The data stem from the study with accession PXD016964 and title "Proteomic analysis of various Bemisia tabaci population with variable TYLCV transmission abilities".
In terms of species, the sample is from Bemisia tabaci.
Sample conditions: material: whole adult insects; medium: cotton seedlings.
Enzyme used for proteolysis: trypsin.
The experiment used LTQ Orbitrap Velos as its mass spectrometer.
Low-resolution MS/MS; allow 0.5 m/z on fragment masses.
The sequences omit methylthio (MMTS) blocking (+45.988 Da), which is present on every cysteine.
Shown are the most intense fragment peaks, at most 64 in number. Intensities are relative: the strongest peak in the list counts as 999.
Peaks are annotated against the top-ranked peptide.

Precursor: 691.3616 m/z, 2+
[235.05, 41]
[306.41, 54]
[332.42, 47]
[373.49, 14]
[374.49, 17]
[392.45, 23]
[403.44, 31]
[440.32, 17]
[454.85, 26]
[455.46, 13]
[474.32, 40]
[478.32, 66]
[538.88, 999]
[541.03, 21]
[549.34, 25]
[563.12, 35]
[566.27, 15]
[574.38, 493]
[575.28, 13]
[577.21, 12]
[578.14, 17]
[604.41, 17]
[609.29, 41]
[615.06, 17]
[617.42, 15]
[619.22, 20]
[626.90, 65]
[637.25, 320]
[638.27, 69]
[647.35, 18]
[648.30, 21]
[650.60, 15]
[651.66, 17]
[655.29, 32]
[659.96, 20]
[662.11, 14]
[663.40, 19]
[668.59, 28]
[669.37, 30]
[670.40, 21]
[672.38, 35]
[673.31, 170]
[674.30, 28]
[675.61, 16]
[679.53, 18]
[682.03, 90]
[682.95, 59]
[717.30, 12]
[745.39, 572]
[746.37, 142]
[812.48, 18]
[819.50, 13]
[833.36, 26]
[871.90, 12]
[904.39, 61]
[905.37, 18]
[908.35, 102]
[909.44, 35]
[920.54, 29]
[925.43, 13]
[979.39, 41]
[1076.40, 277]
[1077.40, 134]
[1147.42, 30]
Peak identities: 235.05 (b2); 454.85 (y8 2+); 474.32 (b5); 478.32 (y4); 538.88 (y10 2+); 549.34 (y5); 574.38 (y11 2+); 609.29 (a6); 637.25 (b6); 638.27 (b6 M+1); 648.30 (y6); 682.03 (p-H2O 2+); 745.39 (y7); 746.37 (y7 M+1); 833.36 (b8); 904.39 (b9); 905.37 (b9 M+1); 908.35 (y8); 909.44 (y8 M+1); 979.39 (y9); 1076.40 (y10); 1077.40 (y10 M+1); 1147.42 (y11)
Proposed peptide: YAAPAYPVAPAYK
Est. probability: 0.99
PTMs: none | Molecular formula: C68H96N14O17 | Precursor error: +0.6 ppm | Explained intensity: 77% | Cleavages seen: 8 of 12 | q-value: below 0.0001